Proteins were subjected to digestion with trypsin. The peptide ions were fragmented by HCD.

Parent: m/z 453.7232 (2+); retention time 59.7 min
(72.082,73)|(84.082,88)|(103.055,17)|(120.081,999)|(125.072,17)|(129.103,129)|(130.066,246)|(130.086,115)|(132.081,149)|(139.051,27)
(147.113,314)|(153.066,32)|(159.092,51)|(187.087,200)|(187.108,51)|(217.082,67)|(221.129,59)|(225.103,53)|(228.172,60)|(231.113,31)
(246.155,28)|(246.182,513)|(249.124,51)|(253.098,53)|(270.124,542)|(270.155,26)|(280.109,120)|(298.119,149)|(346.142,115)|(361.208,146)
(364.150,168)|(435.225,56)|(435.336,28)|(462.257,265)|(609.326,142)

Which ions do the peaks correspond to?
147.113  y(1) +K
246.182  y(2) +V
361.208  y(3) +D
462.257  y(4) +T
609.326  y(5) +F
298.119  b(2) +[Gln->pyro-Glu]-QW
129.103  y(1)-H2O
130.086  y(1)-NH3
228.172  y(2)-H2O
280.109  b(2)-H2O
270.124  a(2)
217.082  int TD
221.129  int FT-CO
231.113  int FT-H2O
249.124  int FT
346.142  int FTD-H2O
364.150  int FTD
72.082  immonium V
84.082  immonium K-NH3
120.081  immonium F
159.092  immonium W

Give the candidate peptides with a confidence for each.
[Gln->pyro-Glu]-QWFTDVK, 0.99